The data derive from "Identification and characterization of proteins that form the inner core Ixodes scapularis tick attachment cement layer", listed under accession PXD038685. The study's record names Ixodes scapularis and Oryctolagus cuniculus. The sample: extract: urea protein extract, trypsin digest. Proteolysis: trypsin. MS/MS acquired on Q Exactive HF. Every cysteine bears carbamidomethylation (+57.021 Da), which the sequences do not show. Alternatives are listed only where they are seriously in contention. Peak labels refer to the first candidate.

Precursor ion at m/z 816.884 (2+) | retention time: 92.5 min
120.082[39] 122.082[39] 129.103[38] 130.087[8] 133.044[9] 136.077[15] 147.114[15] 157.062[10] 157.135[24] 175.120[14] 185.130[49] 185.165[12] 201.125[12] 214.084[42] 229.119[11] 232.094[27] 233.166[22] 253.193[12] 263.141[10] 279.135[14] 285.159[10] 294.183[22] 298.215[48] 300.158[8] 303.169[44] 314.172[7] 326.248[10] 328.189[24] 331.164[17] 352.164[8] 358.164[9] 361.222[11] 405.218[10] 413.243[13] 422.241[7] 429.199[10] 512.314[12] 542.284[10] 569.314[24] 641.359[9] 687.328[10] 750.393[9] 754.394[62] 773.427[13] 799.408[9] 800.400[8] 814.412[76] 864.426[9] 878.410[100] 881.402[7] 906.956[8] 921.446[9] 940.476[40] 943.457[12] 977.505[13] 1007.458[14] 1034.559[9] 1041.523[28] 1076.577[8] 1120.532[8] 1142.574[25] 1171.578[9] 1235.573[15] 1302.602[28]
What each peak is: 120.082 -> imm. F, 129.103 -> y1-H2O, 130.087 -> y1-NH3, 133.044 -> imm. C(cam), 147.114 -> y1, 157.062 -> b2-H2O, 214.084 -> b3-H2O, 232.094 -> b3, 294.183 -> y2, 303.169 -> a4, 331.164 -> b4, 405.218 -> y3-NH3, 422.241 -> y3, 569.314 -> y4, 754.394 -> y6, 940.476 -> y7, 1041.523 -> y8, 1142.574 -> y9, 1302.602 -> y10
Proposed sequence: SSGVCTTWGQFQFK - 99%
Calculated mass: 1631.7402 Da; Bond coverage: 10 of 13; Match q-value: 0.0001; Protein match: Putative hemolectin (A0A4D5RDM6); Residues whose order the peaks leave open: S1-G3, G9-Q10
Further peaks fit a co-eluting peptide: AILVDLEPGTM(ox)DSVR/2 at m/z 816.42, with 175.120 -> y1, 185.130 -> b2, 298.215 -> b3, 361.222 -> y3, 512.314 -> b5, 878.410 -> y8, 1007.458 -> y9, 1120.532 -> y10, 1235.573 -> y11